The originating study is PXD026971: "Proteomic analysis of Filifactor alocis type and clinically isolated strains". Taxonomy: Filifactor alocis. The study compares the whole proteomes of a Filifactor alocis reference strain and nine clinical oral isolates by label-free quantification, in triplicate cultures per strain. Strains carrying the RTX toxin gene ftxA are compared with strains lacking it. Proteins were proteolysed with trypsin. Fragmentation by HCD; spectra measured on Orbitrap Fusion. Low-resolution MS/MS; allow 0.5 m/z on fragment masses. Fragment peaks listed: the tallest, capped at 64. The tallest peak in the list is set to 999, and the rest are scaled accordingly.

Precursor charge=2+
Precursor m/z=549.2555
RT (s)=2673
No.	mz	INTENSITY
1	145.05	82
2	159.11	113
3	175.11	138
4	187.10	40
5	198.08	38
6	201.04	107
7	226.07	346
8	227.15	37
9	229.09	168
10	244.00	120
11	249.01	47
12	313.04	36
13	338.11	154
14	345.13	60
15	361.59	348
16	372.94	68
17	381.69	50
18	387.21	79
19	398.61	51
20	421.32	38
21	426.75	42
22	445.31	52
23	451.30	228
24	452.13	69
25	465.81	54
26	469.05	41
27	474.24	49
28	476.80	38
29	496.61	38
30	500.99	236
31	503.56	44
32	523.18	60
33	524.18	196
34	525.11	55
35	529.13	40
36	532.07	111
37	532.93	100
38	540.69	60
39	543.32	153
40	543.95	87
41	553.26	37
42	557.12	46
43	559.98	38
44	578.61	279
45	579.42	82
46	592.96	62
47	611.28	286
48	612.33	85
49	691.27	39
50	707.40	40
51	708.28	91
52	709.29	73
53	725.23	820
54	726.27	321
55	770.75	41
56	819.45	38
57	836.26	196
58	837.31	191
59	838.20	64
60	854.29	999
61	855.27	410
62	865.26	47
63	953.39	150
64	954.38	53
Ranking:
#1 GSVENSWYR (prob. 99%)
Elemental formula: C48H68N14O16; Monoisotopic mass: 1096.4938 Da; Error: +2.4 ppm; Backbone bonds with an ion: 7 of 8; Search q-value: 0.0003; From protein: Type IV pilus assembly protein PilM (HMPREF0389_00416, D6GS60)
Ion assignments:
  145.05 b(2)+
  159.11 immonium W
  175.11 y(1)+
  226.07 b(3)-H2O+
  244.00 b(3)+
  338.11 y(2)+
  345.13 a(4)+
  469.05 b(5)-H2O+
  524.18 y(3)+
  525.11 y(3)+ iso1
  557.12 b(6)-NH3+
  611.28 y(4)+
  612.33 y(4)+ iso1
  708.28 y(5)-NH3+
  725.23 y(5)+
  726.27 y(5)+ iso1
  836.26 y(6)-H2O+
  854.29 y(6)+
  855.27 y(6)+ iso1
  953.39 y(7)+
  954.38 y(7)+ iso1